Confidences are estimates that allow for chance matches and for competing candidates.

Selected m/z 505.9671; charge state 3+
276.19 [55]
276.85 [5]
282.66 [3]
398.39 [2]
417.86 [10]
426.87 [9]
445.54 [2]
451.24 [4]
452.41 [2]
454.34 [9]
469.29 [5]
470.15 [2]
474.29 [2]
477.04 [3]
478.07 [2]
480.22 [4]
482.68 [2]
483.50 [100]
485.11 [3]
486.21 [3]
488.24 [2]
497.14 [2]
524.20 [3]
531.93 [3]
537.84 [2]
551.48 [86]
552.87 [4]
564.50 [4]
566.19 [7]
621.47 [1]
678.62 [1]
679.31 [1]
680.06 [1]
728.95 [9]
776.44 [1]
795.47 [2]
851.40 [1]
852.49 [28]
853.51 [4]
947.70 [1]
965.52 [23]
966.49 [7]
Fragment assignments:
451.24 y1
564.50 y2
282.66 y2++
852.49 y4
426.87 y4++
965.52 y5
483.50 y5++
551.48 b2
276.19 b2++
477.04 b5++
417.86 y4-H2O++
452.41 y1 iso1
853.51 y4 iso1
966.49 y5 iso1
Interpretation: [+304.2071]-M[+15.9949]VIC[+57.0215]QLK[+304.2071] (fairly high)
Formula: C54[13C]14H120N12[15N]4O17S2
Matched intensity: 80%
Organism: Mus musculus
Order not fixed by the main ion series: M1-V2, C4-Q5

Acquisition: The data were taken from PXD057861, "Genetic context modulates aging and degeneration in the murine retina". Biological source: Mus musculus. The sample: material: retina; mixed conditions: nine mouse strains at 4, 12 and 18 months, both sexes, plus pooled carrier channel. The peptides result from digestion with trypsin. Measured on Orbitrap Eclipse (CID). Fragment masses are of low resolution, good to about 0.5 m/z.